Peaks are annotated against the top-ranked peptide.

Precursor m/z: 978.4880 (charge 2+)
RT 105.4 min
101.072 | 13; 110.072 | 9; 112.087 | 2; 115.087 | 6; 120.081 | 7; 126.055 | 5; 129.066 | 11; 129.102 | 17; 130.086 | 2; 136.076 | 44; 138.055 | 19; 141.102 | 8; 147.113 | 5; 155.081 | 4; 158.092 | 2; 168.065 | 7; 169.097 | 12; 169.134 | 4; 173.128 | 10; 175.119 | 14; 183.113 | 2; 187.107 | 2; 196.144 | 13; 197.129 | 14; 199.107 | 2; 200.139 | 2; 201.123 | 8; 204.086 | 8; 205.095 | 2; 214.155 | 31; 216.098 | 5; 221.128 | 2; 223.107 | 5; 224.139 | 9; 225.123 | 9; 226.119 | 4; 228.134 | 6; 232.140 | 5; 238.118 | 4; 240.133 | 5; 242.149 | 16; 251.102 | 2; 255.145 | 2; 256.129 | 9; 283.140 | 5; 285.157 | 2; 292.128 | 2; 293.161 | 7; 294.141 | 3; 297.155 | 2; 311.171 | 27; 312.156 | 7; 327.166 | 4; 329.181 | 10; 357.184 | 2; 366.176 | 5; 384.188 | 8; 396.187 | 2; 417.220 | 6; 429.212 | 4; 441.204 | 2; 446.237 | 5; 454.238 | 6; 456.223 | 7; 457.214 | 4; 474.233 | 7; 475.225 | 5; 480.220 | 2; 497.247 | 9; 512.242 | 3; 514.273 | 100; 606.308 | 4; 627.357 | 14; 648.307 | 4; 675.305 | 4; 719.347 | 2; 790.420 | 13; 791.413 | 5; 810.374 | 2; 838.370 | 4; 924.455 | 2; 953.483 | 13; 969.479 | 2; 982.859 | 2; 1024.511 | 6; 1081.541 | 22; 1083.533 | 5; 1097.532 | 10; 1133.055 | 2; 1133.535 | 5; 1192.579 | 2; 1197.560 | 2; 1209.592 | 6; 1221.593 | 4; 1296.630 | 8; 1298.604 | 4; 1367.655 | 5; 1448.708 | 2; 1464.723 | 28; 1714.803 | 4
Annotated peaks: y1+ (175.119) | y2+ (232.140) | y4+ (417.220) | y5+ (514.273) | y6+ (627.357) | y7+ (790.420) | y8+ (953.483) | y9+ (1024.511) | y10+ (1081.541) | y11+ (1209.592) | y12+ (1296.630) | y14+ (1464.723) | y16+ (1714.803) | b2+ (242.149) | b3+ (329.181) | y1-NH3+ (158.092) | y5-NH3+ (497.247) | y11-NH3+ (1192.579) | b2-H2O+ (224.139) | b2-NH3+ (225.123) | b3-H2O+ (311.171) | b3-NH3+ (312.156) | b4-H2O+ (474.233) | a1+ (101.072) | a2+ (214.155) | prec-H2O++ (969.479) | internal-GA (129.066) | internal-PA-CO (141.102) | internal-PG (155.081) | internal-PA (169.097) | internal-IS-CO (173.128) | internal-IS-H2O (183.113) | internal-IS (201.123) | internal-SQ (216.098) | internal-SY-CO (223.107) | internal-PAS-H2O (238.118) | internal-SY (251.102) | internal-PAS (256.129) | internal-PGQ (283.140) | internal-GAY (292.128) | internal-PASQ (384.188) | internal-PASQGA (512.242) | imm(R-NH3) (112.087) | imm(Y) (136.076)
Candidate sequences:
1. QISYPASQGAYYIPGQGR, 0.99
Monoisotopic mass: 1954.9537 Da
Backbone bonds with an ion: 14 of 17
Neutral mass: 1954.961 Da

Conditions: In terms of species, the sample is from Homo sapiens. Cultured ZR-75-1 cells fractionated into cytoplasmic fraction, proteins digested with trypsin, label-free LC-MS/MS on a Q Exactive; duplicate injections per sample. The sample: strain: ZR-75-1; material: cultured breast cancer cells; health: breast carcinoma cell line; method: label-free LC-MS/MS, Q Exactive. Fragmentation | HCD.